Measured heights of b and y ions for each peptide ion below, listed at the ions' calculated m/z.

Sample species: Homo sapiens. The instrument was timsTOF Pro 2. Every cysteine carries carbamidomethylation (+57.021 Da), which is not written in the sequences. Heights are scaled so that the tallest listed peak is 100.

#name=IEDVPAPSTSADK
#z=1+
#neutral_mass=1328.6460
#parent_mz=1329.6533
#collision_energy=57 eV
idx	mz	intensity	Annotation
1	1183.5477	11	b12
2	1087.5266	24	y11
3	997.4836	12	b10
4	972.4996	46	y10
5	910.4517	11	b9
6	873.4312	100	y9
7	776.3785	30	y8
8	722.3719	25	b7
9	705.3414	90	y7
10	625.3192	45	b6
11	608.2886	24	y6
12	521.2566	53	y5
13	420.2089	84	y4
14	358.1609	64	b3

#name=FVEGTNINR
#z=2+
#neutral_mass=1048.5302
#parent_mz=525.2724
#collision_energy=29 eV
idx	mz	intensity	Annotation
1	902.4690	37	y8
2	803.4006	100	y7
3	674.3580	63	y6
4	648.2988	12	b6
5	617.3365	24	y5
6	516.2889	50	y4
7	402.2459	12	y3
8	376.1867	45	b3
9	289.1619	35	y2
10	247.1441	21	b2

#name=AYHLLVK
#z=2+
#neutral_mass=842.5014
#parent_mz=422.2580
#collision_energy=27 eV
idx	mz	intensity	Annotation
1	772.4716	17	y6
2	697.4032	10	b6
3	609.4083	73	y5
4	598.3348	23	b5
5	485.2507	51	b4
6	472.3493	73	y4
7	372.1666	100	b3
8	359.2653	53	y3
9	246.1812	6	y2
10	235.1077	17	b2

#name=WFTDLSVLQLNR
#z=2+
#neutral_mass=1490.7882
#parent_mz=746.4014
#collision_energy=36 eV
idx	mz	intensity	Annotation
1	1158.6477	35	y10
2	1057.6000	94	y9
3	942.5731	48	y8
4	849.4141	39	b7
5	829.4890	88	y7
6	750.3457	16	b6
7	742.4570	62	y6
8	663.3137	100	b5
9	643.3886	68	y5
10	550.2296	30	b4
11	530.3045	90	y4
12	435.2027	32	b3
13	402.2459	81	y3
14	334.1550	70	b2
15	289.1619	30	y2

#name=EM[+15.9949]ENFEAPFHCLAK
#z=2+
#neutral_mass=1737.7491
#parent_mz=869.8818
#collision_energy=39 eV
idx	mz	intensity	Annotation
1	943.4818	18	y8
2	872.4447	60	y7
3	796.2818	40	b6
4	491.2646	100	y4
5	406.1279	35	b3

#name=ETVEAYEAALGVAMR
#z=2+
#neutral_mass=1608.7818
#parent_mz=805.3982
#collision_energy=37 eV
idx	mz	intensity	Annotation
1	1280.6304	18	y12
2	1151.5878	25	y11
3	1080.5507	39	y10
4	964.4258	64	b9
5	917.4873	17	y9
6	893.3887	33	b8
7	822.3516	34	b7
8	788.4447	29	y8
9	717.4076	73	y7
10	693.3090	42	b6
11	646.3705	17	y6
12	533.2864	100	y5
13	530.2457	55	b5
14	476.2650	9	y4
15	459.2086	48	b4
16	377.1966	19	y3
17	330.1660	43	b3
18	306.1594	11	y2
19	231.0975	34	b2

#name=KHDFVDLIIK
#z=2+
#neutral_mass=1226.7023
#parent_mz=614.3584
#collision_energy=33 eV
idx	mz	intensity	Annotation
1	1099.6146	18	y9
2	1081.6040	7	b9
3	968.5200	100	b8
4	962.5557	36	y8
5	855.4359	48	b7
6	847.5287	30	y7
7	742.3519	7	b6
8	700.4603	17	y6
9	627.3250	24	b5
10	528.2565	33	b4
11	486.3650	36	y4
12	381.1881	35	b3
13	373.2809	31	y3
14	266.1612	26	b2
15	260.1969	26	y2

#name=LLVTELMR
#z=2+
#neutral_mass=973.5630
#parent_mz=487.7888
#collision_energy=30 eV
idx	mz	intensity	Annotation
1	861.4863	19	y7
2	748.4022	100	y6
3	649.3338	61	y5
4	548.2861	75	y4
5	419.2435	92	y3
6	326.2438	88	b3
7	306.1594	66	y2

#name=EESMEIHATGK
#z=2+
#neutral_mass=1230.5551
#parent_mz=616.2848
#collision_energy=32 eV
idx	mz	intensity	Annotation
1	1085.4568	23	b10
2	973.4772	22	y9
3	927.3876	9	b8
4	886.4451	41	y8
5	755.4046	39	y7
6	719.2916	35	b6
7	626.3621	57	y6
8	606.2076	21	b5
9	513.2780	100	y5
10	477.1650	9	b4
11	376.2191	50	y4
12	346.1245	47	b3
13	305.1819	69	y3
14	259.0925	43	b2

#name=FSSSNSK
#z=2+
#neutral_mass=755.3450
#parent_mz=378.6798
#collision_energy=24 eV
idx	mz	intensity	Annotation
1	610.2467	6	b6
2	609.2838	100	y6
3	522.2518	41	y5
4	435.2198	25	y4
5	348.1877	27	y3
6	234.1448	26	y2

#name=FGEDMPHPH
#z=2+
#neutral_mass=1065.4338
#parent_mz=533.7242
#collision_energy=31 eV
idx	mz	intensity	Annotation
1	919.3727	40	y8
2	862.3512	26	y7
3	814.3188	65	b7
4	733.3086	44	y6
5	618.2817	65	y5
6	580.2072	12	b5
7	487.2412	74	y4
8	449.1667	36	b4
9	390.1884	31	y3
10	334.1397	53	b3
11	253.1295	100	y2
12	205.0972	50	b2

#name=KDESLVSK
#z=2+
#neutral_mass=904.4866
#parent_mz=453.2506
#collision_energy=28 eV
idx	mz	intensity	Annotation
1	777.3989	40	y7
2	672.3563	76	b6
3	662.3719	38	y6
4	573.2878	33	b5
5	533.3293	24	y5
6	460.2038	22	b4
7	373.1718	48	b3
8	333.2133	34	y3
9	244.1292	100	b2
10	234.1448	42	y2

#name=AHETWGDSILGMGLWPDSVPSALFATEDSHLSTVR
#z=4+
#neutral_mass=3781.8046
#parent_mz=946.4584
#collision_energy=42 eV
idx	mz	intensity	Annotation
1	1654.7682	21	b15
2	1475.7489	34	y13
3	1243.1216	44	y23 2+
4	1215.5964	44	y11
5	1167.5430	15	b11
6	1158.0687	43	y21 2+
7	1144.5593	20	y10
8	1110.5215	43	b10
9	1065.0291	100	y20 2+
10	1043.5116	10	y9
11	1016.5027	38	y19 2+
12	997.4374	35	b9
13	977.4436	10	b18 2+
14	958.9893	24	y18 2+
15	915.4733	46	y17 2+
16	914.4690	22	y8
17	884.3533	10	b8
18	865.9390	50	y16 2+
19	827.8878	37	b15 2+
20	799.4421	10	y7
21	797.3213	46	b7
22	738.3781	34	y13 2+
23	734.8481	54	b14 2+
24	682.2944	44	b6
25	681.8361	12	y12 2+
26	678.3061	72	b13 2+
27	625.2729	11	b5
28	584.2751	32	b11 2+
29	575.3511	48	y5
30	462.2671	34	y4
31	457.7382	92	y8 2+
32	439.1936	11	b4
33	338.1459	11	b3

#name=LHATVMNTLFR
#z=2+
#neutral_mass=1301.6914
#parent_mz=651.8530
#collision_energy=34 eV
idx	mz	intensity	Annotation
1	1052.5558	42	y9
2	981.5186	33	y8
3	880.4709	20	y7
4	781.4025	11	y6
5	653.3439	10	b6
6	650.3621	5	y5
7	536.3191	13	y4
8	522.3035	12	b5
9	435.2714	21	y3
10	423.2350	42	b4
11	322.1874	100	y2
12	251.1503	54	b2